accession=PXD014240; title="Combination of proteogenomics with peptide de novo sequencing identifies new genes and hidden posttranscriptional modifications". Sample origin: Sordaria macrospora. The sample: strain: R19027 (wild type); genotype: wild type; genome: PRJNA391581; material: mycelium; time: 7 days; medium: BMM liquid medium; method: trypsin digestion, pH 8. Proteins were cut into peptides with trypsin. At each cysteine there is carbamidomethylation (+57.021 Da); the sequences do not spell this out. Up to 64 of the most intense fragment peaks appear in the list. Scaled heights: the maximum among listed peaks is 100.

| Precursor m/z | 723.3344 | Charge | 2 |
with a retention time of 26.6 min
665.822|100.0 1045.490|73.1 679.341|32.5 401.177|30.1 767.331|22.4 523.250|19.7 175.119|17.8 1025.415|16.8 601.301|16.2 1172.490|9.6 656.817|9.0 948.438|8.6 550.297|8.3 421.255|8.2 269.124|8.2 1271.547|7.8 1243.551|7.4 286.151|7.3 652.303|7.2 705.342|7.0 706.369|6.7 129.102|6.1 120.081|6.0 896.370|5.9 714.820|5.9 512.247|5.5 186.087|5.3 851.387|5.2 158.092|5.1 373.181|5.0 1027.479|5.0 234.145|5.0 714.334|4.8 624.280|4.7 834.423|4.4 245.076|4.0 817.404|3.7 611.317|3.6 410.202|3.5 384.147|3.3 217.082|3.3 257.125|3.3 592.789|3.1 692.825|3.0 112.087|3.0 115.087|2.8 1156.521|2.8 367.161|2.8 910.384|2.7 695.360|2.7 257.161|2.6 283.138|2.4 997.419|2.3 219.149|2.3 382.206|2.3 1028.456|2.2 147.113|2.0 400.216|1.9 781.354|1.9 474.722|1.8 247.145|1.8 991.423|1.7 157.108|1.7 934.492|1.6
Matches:
#1 DERPPGDEEFVR	firm, 99%
Modified residues: none
Elemental formula: C61H92N18O23
Error: -2.8 ppm
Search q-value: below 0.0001
Precursor neutral mass: 1444.654 Da
Order not fixed by the main ion series: none
Peak assignments: imm(R-NH3) 112.09, imm(F) 120.08, y1-H2O 157.11, y1-NH3 158.09, y1 175.12, a2 217.08, int. FV-CO 219.15, b2 245.08, int. FV 247.15, y2-NH3 257.16, int. ER 286.15, int. PPGD 367.16, a3 373.18, b3-NH3 384.15, b3 401.18, y3 421.26, y8^2+ 474.72, y9^2+ 523.25, y4 550.30, y10-NH3^2+ 592.79, y10^2+ 601.30, b6 652.30, y11-H2O^2+ 656.82, y11^2+ 665.82, y5 679.34, p-H2O^2+ 714.33, p-NH3^2+ 714.82, b7 767.33, y7 851.39, b8 896.37, y8 948.44, a9 997.42, b9 1025.42, y9-H2O 1027.48, y9-NH3 1028.46, y9 1045.49, b10 1172.49, a11 1243.55, b11 1271.55